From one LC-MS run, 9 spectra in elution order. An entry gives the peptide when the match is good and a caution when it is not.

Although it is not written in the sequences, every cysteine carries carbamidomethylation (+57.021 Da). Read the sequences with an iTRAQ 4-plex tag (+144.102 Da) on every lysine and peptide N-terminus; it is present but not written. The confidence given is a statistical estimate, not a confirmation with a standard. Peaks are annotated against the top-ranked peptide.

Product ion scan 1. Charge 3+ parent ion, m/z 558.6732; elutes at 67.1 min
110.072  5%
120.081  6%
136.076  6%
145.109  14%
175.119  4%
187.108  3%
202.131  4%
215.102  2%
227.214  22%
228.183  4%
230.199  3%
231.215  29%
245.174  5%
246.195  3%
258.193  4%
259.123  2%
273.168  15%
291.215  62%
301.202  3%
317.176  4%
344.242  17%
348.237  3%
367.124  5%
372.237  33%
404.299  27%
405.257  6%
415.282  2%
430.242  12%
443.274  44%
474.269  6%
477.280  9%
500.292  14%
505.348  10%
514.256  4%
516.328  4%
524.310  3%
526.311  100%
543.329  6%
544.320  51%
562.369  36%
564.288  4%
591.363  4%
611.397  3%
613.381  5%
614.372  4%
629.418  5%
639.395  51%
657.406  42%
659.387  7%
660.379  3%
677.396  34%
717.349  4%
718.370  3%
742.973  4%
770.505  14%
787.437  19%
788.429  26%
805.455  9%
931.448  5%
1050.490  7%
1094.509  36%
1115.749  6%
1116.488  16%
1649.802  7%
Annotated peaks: b5-H2O at 526.311, y1 at 291.215, b5 at 544.320, b6-H2O at 639.395, b4 at 443.274, b6 at 657.406, y4 at 562.369, y5 at 677.396, b3 at 372.237, y2 at 404.299, y6-NH3 at 788.429, y6-H2O at 787.437, a3 at 344.242, b2 at 273.168, cleaved tag at 145.109, y3 at 505.348, y6 at 805.455, y5-H2O at 659.387, a2 at 245.174, a5 at 516.328, b1 at 202.131, a4 at 415.282
Best match: GAVATLLVQN(deam)GTLK
Est. probability: 99%
PTMs: deamidation on N10
Molecular formula: C69[13C]6H132N18[15N]2O22
Matched intensity: 67%
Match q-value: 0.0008
Taxon: Neisseria gonorrhoeae

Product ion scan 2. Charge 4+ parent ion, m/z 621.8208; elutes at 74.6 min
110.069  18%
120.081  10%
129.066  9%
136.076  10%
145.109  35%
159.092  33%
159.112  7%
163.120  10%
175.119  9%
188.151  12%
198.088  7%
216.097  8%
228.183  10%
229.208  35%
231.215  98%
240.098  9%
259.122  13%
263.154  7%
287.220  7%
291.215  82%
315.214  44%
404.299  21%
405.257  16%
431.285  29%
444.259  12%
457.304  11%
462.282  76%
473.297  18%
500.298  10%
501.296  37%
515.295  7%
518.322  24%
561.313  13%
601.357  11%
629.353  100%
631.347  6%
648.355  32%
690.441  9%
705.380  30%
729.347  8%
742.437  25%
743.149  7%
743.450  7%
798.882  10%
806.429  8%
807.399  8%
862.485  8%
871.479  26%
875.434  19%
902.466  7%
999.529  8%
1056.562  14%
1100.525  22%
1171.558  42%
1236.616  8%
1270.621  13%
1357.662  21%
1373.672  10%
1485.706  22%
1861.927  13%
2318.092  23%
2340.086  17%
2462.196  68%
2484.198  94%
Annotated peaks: -
Best match: unassigned

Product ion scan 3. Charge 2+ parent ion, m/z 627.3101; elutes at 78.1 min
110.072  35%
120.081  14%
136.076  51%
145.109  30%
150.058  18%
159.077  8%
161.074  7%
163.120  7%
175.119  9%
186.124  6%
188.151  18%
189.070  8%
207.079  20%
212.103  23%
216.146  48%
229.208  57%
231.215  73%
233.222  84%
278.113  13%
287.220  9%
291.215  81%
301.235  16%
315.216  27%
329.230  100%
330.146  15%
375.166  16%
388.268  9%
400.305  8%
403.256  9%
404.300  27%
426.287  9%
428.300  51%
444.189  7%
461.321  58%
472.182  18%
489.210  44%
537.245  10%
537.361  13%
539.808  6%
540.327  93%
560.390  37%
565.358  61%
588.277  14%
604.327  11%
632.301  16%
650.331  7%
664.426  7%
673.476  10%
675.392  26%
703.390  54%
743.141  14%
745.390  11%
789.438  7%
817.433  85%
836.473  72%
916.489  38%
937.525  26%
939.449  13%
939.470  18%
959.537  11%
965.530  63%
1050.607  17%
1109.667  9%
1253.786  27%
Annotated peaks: b2 at 329.230, b4 at 540.327, b6 at 817.433, b5 at 703.390, imm. Y at 136.076, b1 at 216.146, int PNYN at 489.210, cleaved tag at 145.109, a5 at 675.392, y2 at 207.079, a1 at 188.151, y1 at 150.058, int PNY at 375.166, a2 at 301.235, int PNYNV at 588.277, b3 at 426.287, y2-H2O at 189.070, a6 at 789.438
Best match: AIPNYNVMGM
Est. probability: 99%
PTMs: only the fixed ones
Molecular formula: C52[13C]3H88N13[15N]O15S2
Matched intensity: 36%
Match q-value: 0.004
Taxon: Neisseria gonorrhoeae

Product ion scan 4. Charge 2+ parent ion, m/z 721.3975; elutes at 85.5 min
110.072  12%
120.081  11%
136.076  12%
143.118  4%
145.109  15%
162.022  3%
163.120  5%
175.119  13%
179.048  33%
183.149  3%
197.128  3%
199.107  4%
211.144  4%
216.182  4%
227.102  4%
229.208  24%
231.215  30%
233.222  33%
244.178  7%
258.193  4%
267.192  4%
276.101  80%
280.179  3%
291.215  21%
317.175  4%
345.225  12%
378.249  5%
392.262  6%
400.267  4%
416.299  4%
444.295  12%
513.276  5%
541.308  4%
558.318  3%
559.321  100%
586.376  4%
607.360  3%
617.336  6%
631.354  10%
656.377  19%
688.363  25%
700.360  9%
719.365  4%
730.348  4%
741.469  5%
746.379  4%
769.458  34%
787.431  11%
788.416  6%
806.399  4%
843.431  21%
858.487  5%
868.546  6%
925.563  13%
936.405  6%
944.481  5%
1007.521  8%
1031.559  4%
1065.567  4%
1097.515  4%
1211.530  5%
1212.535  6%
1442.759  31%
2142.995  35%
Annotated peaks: b4 at 559.321, y2 at 276.101, b6 at 769.458, y1 at 179.048, b5 at 656.377, cleaved tag at 145.109, b3 at 444.295, b2 at 345.225, b1 at 244.178, b4-H2O at 541.308, a1 at 216.182, int PL at 211.144, a3 at 416.299, int PL-CO at 183.149
Best match: VTVDPLVGLQPC
Est. probability: 99%
PTMs: only the fixed ones
Molecular formula: C61[13C]3H108N15[15N]O19S
Matched intensity: 42%
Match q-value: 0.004
Taxon: Neisseria gonorrhoeae

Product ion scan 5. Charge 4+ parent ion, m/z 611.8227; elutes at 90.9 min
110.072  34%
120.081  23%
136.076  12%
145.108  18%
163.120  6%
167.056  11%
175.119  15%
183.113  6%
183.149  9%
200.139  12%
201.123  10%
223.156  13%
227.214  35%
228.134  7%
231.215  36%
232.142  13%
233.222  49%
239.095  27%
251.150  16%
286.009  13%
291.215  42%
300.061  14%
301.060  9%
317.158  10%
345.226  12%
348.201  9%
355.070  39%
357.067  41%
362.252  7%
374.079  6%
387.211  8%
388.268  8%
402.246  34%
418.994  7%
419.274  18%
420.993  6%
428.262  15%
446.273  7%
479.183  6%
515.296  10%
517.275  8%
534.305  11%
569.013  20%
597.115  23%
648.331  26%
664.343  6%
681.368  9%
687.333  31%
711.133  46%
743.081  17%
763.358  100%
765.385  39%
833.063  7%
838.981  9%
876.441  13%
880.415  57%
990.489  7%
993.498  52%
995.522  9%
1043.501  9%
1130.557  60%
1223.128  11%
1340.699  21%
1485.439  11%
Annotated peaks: b6 at 763.358, y9 at 1130.557, y7 at 880.415, y8 at 993.498, y6 at 765.385, imm. H at 110.072, y3 at 402.246, b5 at 648.331, imm. F at 120.081, y11 at 1340.699, cleaved tag at 145.108, int IH at 251.150, b3-H2O at 428.262, y1 at 175.119, b1 at 232.142, int IH-CO at 223.156, b7 at 876.441, b2 at 345.226, int IN-CO at 200.139, b4-H2O at 515.296, int PIH at 348.201, y4 at 517.275, b3 at 446.273, b8 at 990.489, int IN at 228.134, y5 at 664.343
Best match: SLTSDDINLPIHLDTFDLNR selected as M+1
Est. probability: 99%
PTMs: only the fixed ones
Molecular formula: C104[13C]3H171N28[15N]O36
Matched intensity: 49%
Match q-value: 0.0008

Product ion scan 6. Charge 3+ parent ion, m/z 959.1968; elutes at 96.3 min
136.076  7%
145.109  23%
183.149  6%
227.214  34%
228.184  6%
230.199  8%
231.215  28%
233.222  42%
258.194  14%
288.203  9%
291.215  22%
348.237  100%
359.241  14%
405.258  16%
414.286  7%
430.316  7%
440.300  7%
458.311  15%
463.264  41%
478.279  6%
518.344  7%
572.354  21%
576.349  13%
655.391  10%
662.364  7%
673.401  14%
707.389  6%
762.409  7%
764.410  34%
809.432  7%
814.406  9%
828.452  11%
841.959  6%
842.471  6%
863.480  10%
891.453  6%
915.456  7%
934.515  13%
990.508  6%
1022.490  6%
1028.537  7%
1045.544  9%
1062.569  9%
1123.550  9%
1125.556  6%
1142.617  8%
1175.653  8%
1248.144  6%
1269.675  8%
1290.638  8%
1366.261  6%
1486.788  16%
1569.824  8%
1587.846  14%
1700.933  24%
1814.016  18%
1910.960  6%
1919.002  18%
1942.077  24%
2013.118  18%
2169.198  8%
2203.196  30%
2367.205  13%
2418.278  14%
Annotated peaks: y2 at 348.237, y3 at 463.264, y6 at 764.410, y18 at 2203.196, b13 at 1700.933, b15 at 1942.077, cleaved tag at 145.109, y1 at 291.215, b4 at 572.354, b16 at 2013.118, b14 at 1814.016, b11 at 1486.788, b3 at 458.311, b2 at 359.241, b12 at 1587.846, b5 at 673.401, y20 at 2418.278, b1 at 258.194, y4 at 576.349, y8 at 934.515, b5-H2O at 655.391, y7 at 863.480, int PAEEKD at 814.406, y9-NH3 at 1045.544, y9 at 1062.569, a1 at 230.199, b18 at 2169.198, y10 at 1175.653, a3 at 430.316, b3-H2O at 440.300, y5 at 707.389, b13-H2O++ at 841.959
Best match: LTVNTPAEEKDTLLQAVGMLN(deam)GK
Est. probability: 99%
PTMs: deamidation on N21
Molecular formula: C117[13C]9H215N30[15N]3O40S
Matched intensity: 63%
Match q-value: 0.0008

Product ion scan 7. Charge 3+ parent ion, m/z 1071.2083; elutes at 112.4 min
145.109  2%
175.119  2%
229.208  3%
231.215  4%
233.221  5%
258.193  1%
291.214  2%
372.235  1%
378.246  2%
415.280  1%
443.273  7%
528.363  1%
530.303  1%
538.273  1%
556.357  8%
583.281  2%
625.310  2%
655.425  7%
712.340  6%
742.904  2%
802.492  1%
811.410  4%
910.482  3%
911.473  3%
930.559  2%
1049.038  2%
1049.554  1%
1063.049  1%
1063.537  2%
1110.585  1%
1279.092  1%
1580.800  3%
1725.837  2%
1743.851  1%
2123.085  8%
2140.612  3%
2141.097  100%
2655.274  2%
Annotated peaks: b4 at 556.357, b5 at 655.425, b3 at 443.273, y5 at 712.340, y6 at 811.410, y7 at 910.482, y2 at 378.246, y1 at 291.214, y4 at 625.310, cleaved tag at 145.109, b7 at 930.559, b14-H2O at 1725.837, b6 at 802.492, y3 at 538.273, b14 at 1743.851, a3 at 415.280, a4 at 528.363, y22++ at 1279.092, b2 at 372.235, y9 at 1110.585, b1 at 258.193
Best match: LNALVFQYGIDDLDASAETVVVSSCSK + a sodium ion in place of a proton (+21.982 Da) (site open)
Est. probability: 90%
Taxon: Neisseria gonorrhoeae

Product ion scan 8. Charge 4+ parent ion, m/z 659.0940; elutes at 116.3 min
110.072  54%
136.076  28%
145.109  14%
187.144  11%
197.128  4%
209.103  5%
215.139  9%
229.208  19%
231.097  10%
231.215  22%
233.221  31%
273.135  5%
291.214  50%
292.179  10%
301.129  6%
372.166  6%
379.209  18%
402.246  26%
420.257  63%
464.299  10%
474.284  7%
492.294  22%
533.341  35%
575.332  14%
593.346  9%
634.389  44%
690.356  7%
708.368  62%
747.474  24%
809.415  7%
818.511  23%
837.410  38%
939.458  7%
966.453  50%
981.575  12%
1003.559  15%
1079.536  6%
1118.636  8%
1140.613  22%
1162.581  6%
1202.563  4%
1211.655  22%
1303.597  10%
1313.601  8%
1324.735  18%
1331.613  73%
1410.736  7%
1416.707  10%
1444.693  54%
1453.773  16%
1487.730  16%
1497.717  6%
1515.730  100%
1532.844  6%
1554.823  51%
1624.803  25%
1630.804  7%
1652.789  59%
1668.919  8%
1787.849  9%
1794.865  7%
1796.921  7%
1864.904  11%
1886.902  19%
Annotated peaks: b12 at 1515.730, b10 at 1331.613, y2 at 420.257, b5 at 708.368, b13 at 1652.789, b11 at 1444.693, imm. H at 110.072, y12 at 1554.823, b7 at 966.453, y1 at 291.214, y4 at 634.389, b6 at 837.410, y3 at 533.341, imm. Y at 136.076, y2-H2O at 402.246, a13 at 1624.803, y5 at 747.474, y6 at 818.511, b3 at 492.294, b15 at 1886.902, b2 at 379.209, y11 at 1453.773, a12 at 1487.730, cleaved tag at 145.109, b4-H2O at 575.332, y7 at 981.575, int IT-CO at 187.144, b1 at 292.179, a11 at 1416.707, a3 at 464.299, int IT at 215.139, b4 at 593.346, y8 at 1118.636, b10-H2O at 1313.601, b3-H2O at 474.284, b5-H2O at 690.356, a6 at 809.415, b8 at 1079.536, int HY at 301.129, b12-H2O at 1497.717, b9-H2O at 1162.581, int AHY at 372.166, int AH at 209.103, int HY-CO at 273.135, int IT-H2O at 197.128
Best match: FSITDEEITELAHYALTIEK plus a sodium ion in place of a proton (+21.982 Da), site not determined
Est. probability: 90%

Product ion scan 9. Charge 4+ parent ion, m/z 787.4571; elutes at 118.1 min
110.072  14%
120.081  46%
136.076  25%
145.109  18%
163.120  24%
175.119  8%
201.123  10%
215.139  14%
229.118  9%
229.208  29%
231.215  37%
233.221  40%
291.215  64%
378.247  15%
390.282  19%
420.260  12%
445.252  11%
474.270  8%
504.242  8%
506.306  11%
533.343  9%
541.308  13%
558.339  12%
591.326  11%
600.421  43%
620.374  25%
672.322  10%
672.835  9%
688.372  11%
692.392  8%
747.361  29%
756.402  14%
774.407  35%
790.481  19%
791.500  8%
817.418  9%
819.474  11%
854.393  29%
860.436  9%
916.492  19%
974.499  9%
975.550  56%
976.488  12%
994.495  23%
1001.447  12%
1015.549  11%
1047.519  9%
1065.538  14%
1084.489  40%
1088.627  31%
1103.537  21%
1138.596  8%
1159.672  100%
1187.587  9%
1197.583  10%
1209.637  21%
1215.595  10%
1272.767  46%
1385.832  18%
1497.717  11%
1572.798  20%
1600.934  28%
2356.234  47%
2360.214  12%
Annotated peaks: b8 at 1159.672, y1 at 291.215, b6 at 975.550, b9 at 1272.767, b7 at 1088.627, b13 at 1600.934, y4 at 620.374, y6 at 790.481, b10 at 1385.832, cleaved tag at 145.109, y2 at 420.260, y3 at 533.343
Best match: KAMLQDIAILTGGVVISEEVGLSLEK selected as M+1
Est. probability: 90%
PTMs: only the fixed ones
Molecular formula: C132[13C]9H245N32[15N]3O42S
Matched intensity: 32%
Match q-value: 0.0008
Taxon: Neisseria gonorrhoeae

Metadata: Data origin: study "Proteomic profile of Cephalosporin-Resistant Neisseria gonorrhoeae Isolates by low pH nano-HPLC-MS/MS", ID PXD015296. The analysed material came from Neisseria gonorrhoeae. Sample conditions: material: cells; medium: GC agar; time: 20 h growth; extract: whole-cell lysate, tryptic peptides; itraq channels: reference strain ATCC 49226 (114) and three cephalosporin-resistant clinical isolates (115, 116, 117). Digestion protease: trypsin. Instrument for these spectra: Q Exactive.